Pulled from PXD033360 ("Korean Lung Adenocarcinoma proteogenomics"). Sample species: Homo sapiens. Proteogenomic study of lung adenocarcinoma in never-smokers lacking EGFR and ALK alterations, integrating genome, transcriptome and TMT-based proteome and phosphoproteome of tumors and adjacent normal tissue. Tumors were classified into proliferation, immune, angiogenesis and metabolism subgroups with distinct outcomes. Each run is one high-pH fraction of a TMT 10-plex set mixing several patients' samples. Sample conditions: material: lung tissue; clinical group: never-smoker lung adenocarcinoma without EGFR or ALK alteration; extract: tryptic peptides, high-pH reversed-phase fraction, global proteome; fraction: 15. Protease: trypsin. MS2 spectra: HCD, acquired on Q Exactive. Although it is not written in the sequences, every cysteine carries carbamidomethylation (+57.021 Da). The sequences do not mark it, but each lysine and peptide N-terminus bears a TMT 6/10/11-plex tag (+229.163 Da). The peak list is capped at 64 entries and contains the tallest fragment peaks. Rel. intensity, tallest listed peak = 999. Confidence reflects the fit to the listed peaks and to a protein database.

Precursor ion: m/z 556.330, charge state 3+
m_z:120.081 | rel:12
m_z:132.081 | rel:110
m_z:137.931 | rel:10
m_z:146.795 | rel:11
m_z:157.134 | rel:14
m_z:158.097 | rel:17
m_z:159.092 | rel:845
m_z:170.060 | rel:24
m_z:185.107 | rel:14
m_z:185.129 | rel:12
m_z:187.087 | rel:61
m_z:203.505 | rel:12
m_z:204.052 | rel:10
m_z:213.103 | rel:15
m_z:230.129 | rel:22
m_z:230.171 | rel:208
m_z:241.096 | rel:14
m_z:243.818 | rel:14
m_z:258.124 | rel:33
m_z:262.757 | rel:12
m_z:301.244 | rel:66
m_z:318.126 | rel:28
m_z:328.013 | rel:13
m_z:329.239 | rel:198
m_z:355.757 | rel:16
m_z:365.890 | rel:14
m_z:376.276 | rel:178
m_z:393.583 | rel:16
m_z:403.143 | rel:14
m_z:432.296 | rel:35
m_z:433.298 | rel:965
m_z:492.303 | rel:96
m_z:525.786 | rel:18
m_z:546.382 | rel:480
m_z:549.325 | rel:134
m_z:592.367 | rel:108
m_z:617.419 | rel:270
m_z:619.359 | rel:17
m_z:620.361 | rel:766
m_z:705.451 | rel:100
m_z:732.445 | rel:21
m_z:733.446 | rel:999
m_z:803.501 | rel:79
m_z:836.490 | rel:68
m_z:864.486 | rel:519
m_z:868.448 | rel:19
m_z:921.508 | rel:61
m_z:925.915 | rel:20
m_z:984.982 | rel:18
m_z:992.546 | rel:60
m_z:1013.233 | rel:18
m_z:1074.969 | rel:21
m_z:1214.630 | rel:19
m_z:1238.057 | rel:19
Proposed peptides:
1) VYGALMWALGK [high]
Modifications: only the fixed ones | Molecular formula: C74[13C]8H129N15[15N]2O17S | Cleavages seen: 10 of 10 | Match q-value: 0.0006 | From protein: EH domain-containing protein 2 (EHD2, Q9NZN4) | Protein positions: 232-242 | Measured neutral mass: 1665.968 Da | Residues the ladder does not order: none
Annotated peaks: AL-CO internal 157.13 | imm(W) 159.09 | AL internal 185.13 | WA-CO internal 230.13 | tag ion 230.17 | WA internal 258.12 | a1 301.24 | MW internal 318.13 | b1 329.24 | y1 376.28 | y2 433.30 | b2 492.30 | y3 546.38 | b3 549.33 | a4 592.37 | y4 617.42 | b4 620.36 | a5 705.45 | b5 733.45 | y5 803.50 | a6 836.49 | b6 864.49